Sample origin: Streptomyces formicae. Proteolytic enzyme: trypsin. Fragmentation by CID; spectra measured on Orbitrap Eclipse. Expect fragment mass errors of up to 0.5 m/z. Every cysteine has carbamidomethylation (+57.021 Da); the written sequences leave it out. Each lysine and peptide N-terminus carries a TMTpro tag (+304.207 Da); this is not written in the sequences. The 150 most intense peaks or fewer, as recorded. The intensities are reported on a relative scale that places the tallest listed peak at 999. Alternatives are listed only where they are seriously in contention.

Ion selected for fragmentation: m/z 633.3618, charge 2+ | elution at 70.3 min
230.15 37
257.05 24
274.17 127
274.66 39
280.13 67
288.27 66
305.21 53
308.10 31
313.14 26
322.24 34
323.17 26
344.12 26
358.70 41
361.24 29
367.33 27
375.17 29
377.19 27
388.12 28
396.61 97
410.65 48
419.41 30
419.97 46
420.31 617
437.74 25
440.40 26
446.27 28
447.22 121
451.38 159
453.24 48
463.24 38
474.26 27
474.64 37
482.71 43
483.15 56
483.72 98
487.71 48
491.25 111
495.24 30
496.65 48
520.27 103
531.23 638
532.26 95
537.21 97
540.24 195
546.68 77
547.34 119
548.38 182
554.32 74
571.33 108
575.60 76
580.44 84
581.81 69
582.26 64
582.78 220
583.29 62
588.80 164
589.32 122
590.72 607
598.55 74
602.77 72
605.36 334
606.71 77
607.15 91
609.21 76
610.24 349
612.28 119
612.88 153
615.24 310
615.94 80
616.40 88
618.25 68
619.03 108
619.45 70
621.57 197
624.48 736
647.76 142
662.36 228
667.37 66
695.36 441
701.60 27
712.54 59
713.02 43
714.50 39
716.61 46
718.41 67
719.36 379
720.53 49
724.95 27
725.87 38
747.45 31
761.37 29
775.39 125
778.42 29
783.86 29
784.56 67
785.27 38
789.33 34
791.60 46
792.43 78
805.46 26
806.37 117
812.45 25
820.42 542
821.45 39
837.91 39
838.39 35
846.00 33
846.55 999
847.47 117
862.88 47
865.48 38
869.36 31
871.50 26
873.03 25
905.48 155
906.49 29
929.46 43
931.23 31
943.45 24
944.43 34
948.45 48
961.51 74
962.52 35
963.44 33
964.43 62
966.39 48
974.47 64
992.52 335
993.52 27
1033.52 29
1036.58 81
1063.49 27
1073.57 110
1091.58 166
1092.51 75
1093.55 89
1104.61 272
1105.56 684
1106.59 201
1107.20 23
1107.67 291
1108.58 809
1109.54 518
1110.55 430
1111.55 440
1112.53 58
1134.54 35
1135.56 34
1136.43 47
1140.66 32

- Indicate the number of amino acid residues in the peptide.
  It has 9 residues.

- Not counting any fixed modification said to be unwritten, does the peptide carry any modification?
  No, none.

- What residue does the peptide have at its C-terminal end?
  It is arginine (R).

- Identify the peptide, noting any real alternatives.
  DAGFPLSVR
Assignment confidence: confident, 99%
Runners-up: none

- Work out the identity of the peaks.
  846.55 = y8 | 624.48 = parent-H2O++ | 420.31 = b1 | 695.36 = b4 | 992.52 = b7 | 548.38 = b3 | 1091.58 = b8 | 905.48 = b6 | 274.17 = y2 | 775.39 = y7 | 847.47 = y8 isotope | 491.25 = b2 | 1073.57 = b8-H2O | 571.33 = y5 | 520.27 = a3 | 792.43 = b5 | 1092.51 = b8 isotope | 906.49 = b6 isotope | 361.24 = y3 | 993.52 = b7 isotope